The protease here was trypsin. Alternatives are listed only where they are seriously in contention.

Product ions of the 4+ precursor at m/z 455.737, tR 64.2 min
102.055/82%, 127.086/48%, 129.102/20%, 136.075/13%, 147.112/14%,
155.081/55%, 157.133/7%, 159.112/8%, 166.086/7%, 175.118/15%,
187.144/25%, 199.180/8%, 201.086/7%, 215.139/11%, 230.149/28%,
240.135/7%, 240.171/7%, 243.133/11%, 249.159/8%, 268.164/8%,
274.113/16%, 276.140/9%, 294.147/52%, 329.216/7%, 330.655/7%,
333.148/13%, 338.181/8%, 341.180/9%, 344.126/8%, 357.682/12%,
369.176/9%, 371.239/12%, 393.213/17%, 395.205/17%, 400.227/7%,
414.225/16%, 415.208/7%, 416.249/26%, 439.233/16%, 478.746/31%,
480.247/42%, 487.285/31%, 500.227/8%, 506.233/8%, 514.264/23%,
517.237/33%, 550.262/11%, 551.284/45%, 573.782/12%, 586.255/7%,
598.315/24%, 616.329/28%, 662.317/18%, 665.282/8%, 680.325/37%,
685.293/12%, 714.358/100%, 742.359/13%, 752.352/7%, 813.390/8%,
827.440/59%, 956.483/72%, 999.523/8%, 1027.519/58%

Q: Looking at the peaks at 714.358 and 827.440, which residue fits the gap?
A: For a gap of 113.082, the match is leucine or isoleucine (L/I), with residue mass 113.084.

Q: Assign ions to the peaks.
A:
- 714.36: b6
- 102.06: immonium E
- 956.48: b8
- 827.44: b7
- 1027.52: b9
- 294.15: y2
- 551.28: y5
- 480.25: y4
- 680.33: y6
- 478.75: b8²⁺
- 487.29: y5-CH4SO
- 616.33: y6-CH4SO
- 230.15: y2-CH4SO
- 416.25: y4-CH4SO
- 187.14: a2
- 514.26: b9²⁺
- 129.10: y1-H2O
- 662.32: y6-H2O
- 393.21: y3
- 414.23: b7²⁺
- 147.11: y1
- 357.68: b6²⁺
- 371.24: b3
- 243.13: internal IE
- 215.14: b2
- 276.14: y2-H2O
- 500.23: internal RPMD
- 344.13: internal PMD
- 999.52: a9
- 586.26: internal PMDIE
- 329.22: y3-CH4SO
- 201.09: internal EA

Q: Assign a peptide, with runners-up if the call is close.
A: TIRPMDIEAIEASVM[+15.9949]K
Estimated confidence: 99%

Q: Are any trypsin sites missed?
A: Missed sites: 0.

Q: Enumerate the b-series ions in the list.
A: b2, b3, b6, b7, b8 and b9.

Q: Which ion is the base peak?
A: m/z 714.358 is identified as b6, representing the first 6 residues (TIRPMD), charge 1+.